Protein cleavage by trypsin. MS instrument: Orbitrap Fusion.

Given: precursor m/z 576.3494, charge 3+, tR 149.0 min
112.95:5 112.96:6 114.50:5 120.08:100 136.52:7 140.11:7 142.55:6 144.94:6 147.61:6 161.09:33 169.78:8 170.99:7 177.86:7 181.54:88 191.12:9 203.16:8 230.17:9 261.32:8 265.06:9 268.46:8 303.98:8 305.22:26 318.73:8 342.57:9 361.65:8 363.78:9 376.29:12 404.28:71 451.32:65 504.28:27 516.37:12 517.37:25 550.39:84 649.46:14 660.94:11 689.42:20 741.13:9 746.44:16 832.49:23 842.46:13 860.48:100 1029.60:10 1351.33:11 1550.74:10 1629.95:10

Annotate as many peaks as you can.
y(1) = 451.32, y(2) = 550.39, y(3) = 649.46, b(1) = 404.28, b(2) = 517.37, b(4) = 689.42, b(5) = 746.44, b(6) = 860.48, b(6)-H2O = 842.46, a(1) = 376.29, a(6) = 832.49, imm. F = 120.08, intact tag = 305.22

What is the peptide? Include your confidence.
[TMTpro]-VIGDGNFAVVK[TMTpro], probability 0.99

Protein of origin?
Serine/threonine-protein kinase DCLK2 (Dclk2, Q6PGN3), residues 398 to 408.

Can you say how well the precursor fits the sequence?
Error in ppm: -0.6 (calculated m/z 576.3498).